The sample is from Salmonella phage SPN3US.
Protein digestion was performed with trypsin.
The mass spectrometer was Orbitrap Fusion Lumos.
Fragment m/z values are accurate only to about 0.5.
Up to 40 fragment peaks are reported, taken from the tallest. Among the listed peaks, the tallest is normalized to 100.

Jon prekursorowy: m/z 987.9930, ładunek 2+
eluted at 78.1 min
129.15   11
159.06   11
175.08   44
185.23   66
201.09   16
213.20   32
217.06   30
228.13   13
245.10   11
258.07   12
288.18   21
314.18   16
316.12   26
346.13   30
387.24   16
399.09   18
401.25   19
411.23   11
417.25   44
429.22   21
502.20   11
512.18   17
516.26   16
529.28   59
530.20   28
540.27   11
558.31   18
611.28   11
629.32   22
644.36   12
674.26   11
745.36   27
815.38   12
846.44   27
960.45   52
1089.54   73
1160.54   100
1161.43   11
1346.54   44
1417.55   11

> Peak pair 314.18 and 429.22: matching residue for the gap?
The difference is 115.04, which corresponds to aspartate (D), residue mass 115.03.

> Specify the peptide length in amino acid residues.
17 residues in total.

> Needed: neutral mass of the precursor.
1973.971 Da, from (m/z − 1.00728) × 2.

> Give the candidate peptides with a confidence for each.
- LVTDEAWAENTTDQIIR, 99%

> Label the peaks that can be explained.
159.06 → immonium W
175.08 → y1
185.23 → a2
213.20 → b2
288.18 → y2
314.18 → b3
401.25 → y3
411.23 → b4-H2O
429.22 → b4
529.28 → y4
540.27 → b5-H2O
558.31 → b5
611.28 → b6-H2O
629.32 → b6
644.36 → y5
745.36 → y6
815.38 → b7
846.44 → y7
960.45 → y8
1089.54 → y9
1160.54 → y10
1161.43 → y10 isotope
1346.54 → y11
1417.55 → y12

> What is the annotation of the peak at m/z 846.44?
The identity of the m/z 846.44 peak is y7: the last 7 residues (TTDQIIR), charge 1+.

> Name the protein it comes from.
Putative DNA-directed RNA polymerase beta subunit 5 (SPN3US_0241, G5DEY4), residues 438 to 454.

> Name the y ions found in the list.
y1, y2, y3, y4, y5, y6, y7, y8, y9, y10, y11 and y12.

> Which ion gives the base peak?
It is y10 at m/z 1160.54: the last 10 residues (AENTTDQIIR), charge 1+.